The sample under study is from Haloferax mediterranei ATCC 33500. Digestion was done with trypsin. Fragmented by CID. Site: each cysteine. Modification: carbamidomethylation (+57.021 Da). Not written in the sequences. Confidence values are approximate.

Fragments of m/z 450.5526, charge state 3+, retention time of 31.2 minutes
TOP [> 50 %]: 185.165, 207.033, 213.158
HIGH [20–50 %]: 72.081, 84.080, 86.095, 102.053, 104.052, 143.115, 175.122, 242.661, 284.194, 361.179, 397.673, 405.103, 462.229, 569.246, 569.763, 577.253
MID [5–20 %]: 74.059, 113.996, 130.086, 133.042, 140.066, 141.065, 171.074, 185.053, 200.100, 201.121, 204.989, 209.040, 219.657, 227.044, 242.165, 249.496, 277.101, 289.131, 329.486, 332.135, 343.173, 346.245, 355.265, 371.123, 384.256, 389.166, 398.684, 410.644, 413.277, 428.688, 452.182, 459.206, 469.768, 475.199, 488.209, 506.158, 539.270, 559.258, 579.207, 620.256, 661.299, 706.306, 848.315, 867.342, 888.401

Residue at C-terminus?
It is arginine (R).

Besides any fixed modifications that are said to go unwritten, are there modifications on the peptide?
No, nothing to report.

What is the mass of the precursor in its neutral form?
Evaluating 3 × (m/z − 1.00728) gives 1348.636 Da.

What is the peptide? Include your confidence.
VIAVTCEDTGER
Certainty: almost certain, 99%

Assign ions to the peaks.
{"72.081": "immonium V", "74.059": "immonium T", "86.095": "immonium L/I", "102.053": "immonium E", "133.042": "immonium C(cam)", "175.122": "y1+", "185.165": "a2+", "213.158": "b2+", "284.194": "b3+", "289.131": "y5++", "343.173": "y3-H2O+", "361.179": "y3+", "405.103": "int(CED)", "462.229": "y4+", "559.258": "y5-H2O+", "569.246": "y10++", "577.253": "y5+", "706.306": "y6+", "848.315": "y7-H2O+", "888.401": "b8+"}

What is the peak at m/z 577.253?
m/z 577.253 is y5+: the last 5 residues (DTGER), charge 1+.

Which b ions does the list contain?
b2, b3 and b8.

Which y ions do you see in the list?
y1, y3, y4, y5, y6 and y10.